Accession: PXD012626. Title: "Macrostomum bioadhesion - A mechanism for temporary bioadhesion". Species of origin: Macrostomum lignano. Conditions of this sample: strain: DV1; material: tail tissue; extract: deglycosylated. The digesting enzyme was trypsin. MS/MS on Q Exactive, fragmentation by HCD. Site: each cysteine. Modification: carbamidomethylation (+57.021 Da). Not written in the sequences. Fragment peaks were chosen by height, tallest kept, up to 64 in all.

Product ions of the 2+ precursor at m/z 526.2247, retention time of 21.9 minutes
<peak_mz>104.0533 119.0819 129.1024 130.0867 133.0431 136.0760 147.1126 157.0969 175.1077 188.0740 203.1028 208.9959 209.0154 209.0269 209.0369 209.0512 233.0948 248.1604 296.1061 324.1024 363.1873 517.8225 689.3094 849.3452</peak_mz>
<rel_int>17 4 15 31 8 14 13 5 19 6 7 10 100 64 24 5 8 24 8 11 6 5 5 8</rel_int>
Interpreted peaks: y1 +K 147.1126; y2 +T 248.1604; y3 +D 363.1873; y5 +YY 689.3094; y6 +C 849.3452; b2 +TT 203.1028; y1-H2O 129.1024; y1-NH3 130.0867; a2 175.1077; C(cam) immonium 133.0431; Y immonium 136.0760
Assignment: TTCYYDTK - 99%
PTMs: only the fixed ones
Formula: C45H66N10O17S
Calculated monoisotopic mass: 1050.4328 Da
Matched intensity: 36%
Bond coverage: 5 of 7
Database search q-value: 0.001
Observed mass: 1050.435 Da